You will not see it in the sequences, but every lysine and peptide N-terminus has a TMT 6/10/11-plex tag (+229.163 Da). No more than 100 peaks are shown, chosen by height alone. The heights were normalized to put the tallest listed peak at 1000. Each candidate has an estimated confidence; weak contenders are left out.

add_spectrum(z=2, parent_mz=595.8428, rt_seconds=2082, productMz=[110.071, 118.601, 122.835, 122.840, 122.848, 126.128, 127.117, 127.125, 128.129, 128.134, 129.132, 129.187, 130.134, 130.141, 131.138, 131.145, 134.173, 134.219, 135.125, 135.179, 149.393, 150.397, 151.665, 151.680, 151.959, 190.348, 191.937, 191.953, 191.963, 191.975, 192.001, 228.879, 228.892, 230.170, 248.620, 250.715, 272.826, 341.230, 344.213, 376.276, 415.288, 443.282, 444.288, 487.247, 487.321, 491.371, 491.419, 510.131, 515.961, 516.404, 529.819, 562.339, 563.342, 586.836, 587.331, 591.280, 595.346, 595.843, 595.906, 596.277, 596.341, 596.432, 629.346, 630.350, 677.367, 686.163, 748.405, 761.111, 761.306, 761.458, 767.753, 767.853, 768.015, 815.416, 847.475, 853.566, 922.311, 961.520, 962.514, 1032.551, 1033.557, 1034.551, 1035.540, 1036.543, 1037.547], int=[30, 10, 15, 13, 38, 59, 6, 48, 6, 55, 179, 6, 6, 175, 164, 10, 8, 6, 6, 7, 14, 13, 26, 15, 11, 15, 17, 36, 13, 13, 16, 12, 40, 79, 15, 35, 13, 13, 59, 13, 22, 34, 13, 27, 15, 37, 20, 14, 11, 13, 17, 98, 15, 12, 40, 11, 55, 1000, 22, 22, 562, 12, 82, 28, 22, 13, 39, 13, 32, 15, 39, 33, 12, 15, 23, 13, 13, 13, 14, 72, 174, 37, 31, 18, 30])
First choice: NVADGEK (secure)
Molecular formula: C45[13C]8H89N11[15N]2O17
Precursor error: +0.2 ppm
Bond coverage: 5 of 6
From protein: Glutamate--tRNA ligase (gltX, A0AAP8IY40)
Protein positions: 52-58
Protein's organism: Lacticaseibacillus rhamnosus
Precursor neutral mass: 1189.671 Da
Order taken from the database: G5-E6
Assignments:
* 126.128 = tag reporter
* 127.125 = tag reporter
* 128.129 = tag reporter
* 128.134 = tag reporter
* 129.132 = tag reporter
* 130.134 = tag reporter
* 130.141 = tag reporter
* 131.138 = tag reporter
* 131.145 = tag reporter
* 230.170 = whole tag
* 344.213 = b_1
* 376.276 = y_1
* 415.288 = a_2
* 443.282 = b_2
* 444.288 = b_2 isotope
* 562.339 = y_3
* 563.342 = y_3 isotope
* 586.836 = precursor-H2O++
* 587.331 = precursor-NH3++
* 595.843 = precursor++
* 596.341 = precursor++ isotope
* 629.346 = b_4
* 630.350 = b_4 isotope
* 677.367 = y_4
* 748.405 = y_5
* 815.416 = b_6
* 847.475 = y_6

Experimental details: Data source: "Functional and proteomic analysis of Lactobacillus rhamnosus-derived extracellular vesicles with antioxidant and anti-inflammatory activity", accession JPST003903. Biological source: Lacticaseibacillus rhamnosus. Cleavage enzyme: trypsin. Method used for fragmentation: HCD.